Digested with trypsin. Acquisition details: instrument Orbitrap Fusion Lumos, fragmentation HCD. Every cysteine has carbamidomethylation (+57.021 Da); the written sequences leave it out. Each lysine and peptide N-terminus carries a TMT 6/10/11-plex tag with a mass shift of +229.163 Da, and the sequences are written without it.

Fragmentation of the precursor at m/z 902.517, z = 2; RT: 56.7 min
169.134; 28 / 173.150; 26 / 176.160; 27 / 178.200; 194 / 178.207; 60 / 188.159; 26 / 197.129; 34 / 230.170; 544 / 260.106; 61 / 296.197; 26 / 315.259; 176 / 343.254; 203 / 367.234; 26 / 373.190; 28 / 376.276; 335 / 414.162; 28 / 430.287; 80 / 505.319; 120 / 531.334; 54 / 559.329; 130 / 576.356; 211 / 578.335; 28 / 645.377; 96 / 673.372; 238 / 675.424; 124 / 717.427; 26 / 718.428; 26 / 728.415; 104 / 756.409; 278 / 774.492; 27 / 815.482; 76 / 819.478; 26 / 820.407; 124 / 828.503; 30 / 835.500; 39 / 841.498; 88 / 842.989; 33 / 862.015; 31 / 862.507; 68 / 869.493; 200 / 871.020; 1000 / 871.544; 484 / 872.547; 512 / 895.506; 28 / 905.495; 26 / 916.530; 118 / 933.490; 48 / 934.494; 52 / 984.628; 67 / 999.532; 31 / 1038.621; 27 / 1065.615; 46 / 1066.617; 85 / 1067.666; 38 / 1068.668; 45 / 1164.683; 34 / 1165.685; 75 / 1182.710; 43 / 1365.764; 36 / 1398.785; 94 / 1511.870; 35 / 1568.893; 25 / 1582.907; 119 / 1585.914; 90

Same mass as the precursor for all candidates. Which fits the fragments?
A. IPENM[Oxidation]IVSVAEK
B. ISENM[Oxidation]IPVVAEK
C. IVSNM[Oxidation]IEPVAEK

Option B. Compare the matched b and y ions: 5 for A, 13 for B and 5 for C.

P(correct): 99%
Marked peaks: y1 (376.276), y2 (505.319), y3 (576.356), y4 (675.424), y5 (774.492), y6 (871.544), y7 (984.628), b1 (343.254), b2 (430.287), b3 (559.329), b4 (673.372), b5 (820.407), b6 (933.490), y8-64 (1067.666), b5-64 (756.409), b6-64 (869.493), b8-64 (1065.615), b9-64 (1164.683), a1 (315.259), a3 (531.334), a4 (645.377), a6 (905.495), internal PVV (296.197), internal PVVA (367.234), intact tag (230.170), y6 isotope (872.547), b6 isotope (934.494), y8-64 isotope (1068.668)